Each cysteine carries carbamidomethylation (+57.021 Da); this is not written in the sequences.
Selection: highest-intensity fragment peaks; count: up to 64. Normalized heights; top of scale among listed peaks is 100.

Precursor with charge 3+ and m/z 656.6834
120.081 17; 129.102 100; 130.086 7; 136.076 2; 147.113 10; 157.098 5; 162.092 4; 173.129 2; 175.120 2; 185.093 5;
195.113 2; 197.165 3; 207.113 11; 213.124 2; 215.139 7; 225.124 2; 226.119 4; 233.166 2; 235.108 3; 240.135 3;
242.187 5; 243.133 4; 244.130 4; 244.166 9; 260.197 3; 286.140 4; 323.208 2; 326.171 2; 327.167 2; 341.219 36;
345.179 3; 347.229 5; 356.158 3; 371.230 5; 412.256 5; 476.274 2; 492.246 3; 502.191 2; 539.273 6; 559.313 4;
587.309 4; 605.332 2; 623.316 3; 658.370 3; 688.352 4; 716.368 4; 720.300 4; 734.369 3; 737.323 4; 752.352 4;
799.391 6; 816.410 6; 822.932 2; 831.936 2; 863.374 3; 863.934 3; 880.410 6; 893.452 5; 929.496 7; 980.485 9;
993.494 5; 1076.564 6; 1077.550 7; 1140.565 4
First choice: IKELTDKFIQEM(+15.99)ESLK - almost certain
Modifications: oxidation on M12 | Calculated mass: 1967.0285 Da | Intensity explained: 52% | Bond coverage: 10 of 15 | Residues whose order the peaks leave open: I1-K2, L4-K7, E11-M12
Peaks accounted for:
- 120.08: immonium F
- 129.10: y1-H2O
- 130.09: y1-NH3
- 147.11: y1
- 242.19: b2
- 260.20: y2
- 327.17: int. TDK-H2O
- 345.18: int. TDK
- 347.23: y3
- 371.23: b3
- 476.27: y4
- 492.25: int. TDKF
- 559.31: y5-CH4SO
- 688.35: y6-CH4SO
- 752.35: y6
- 816.41: y7-CH4SO
- 831.94: y14-CH4SO 2+
- 863.93: y14 2+
- 880.41: y7
- 929.50: y8-CH4SO
- 993.49: y8
- 1076.56: y9-CH4SO
- 1140.57: y9

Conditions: The biological material was derived from Homo sapiens. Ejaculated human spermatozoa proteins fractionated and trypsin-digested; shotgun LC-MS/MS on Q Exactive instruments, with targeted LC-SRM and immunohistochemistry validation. Conditions of this sample: material: ejaculated spermatozoa. Digest: trypsin. The fragmentation method was HCD.